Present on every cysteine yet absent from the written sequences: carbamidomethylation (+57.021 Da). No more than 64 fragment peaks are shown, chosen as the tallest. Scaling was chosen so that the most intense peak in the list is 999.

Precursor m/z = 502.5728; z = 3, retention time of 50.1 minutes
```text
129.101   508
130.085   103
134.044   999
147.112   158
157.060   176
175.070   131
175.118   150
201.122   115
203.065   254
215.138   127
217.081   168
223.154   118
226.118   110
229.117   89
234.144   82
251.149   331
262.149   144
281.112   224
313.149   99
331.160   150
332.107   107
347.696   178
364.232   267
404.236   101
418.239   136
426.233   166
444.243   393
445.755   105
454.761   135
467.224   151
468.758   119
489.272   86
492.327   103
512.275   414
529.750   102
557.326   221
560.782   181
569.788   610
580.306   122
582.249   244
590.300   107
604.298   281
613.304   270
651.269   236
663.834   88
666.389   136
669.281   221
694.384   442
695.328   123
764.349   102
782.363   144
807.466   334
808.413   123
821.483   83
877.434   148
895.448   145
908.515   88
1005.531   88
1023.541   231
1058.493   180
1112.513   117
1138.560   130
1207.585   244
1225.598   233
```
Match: SDKIIHLTDDSFD
Est. probability: 99%
Modifications: none
Calculated monoisotopic mass: 1504.7046 Da
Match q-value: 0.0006
Measured neutral mass: 1504.697 Da
Cleavage: one end was not made by the enzyme
Interpreted peaks: y1+ +D = 134.044, y2+ +F = 281.112, b2+ +SD = 203.065, b3+ +K = 331.160, b4+ +I = 444.243, b5+ +I = 557.326, b6+ +H = 694.384, b6++ = 347.696, b7+ +L = 807.466, b7++ = 404.236, b8+ +T = 908.515, b8++ = 454.761, b9+ +D = 1023.541, b9++ = 512.275, b10+ +D = 1138.560, b10++ = 569.788, b11+ +S = 1225.598, b11++ = 613.304, b3-H2O+ = 313.149, b4-H2O+ = 426.233, b8-H2O++ = 445.755, b9-H2O+ = 1005.531, b10-H2O++ = 560.782, b11-H2O+ = 1207.585, b11-H2O++ = 604.298, a2+ = 175.070, a6+ = 666.389, int(LT) = 215.138, int(TD) = 217.081, int(IH-CO) = 223.154, int(IH) = 251.149, int(TDD) = 332.107, int(IIH) = 364.232, int(HLTD) = 467.224, int(KIIH) = 492.327

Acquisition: Digestion: trypsin. How were the spectra acquired? On Orbitrap Fusion Lumos, using HCD.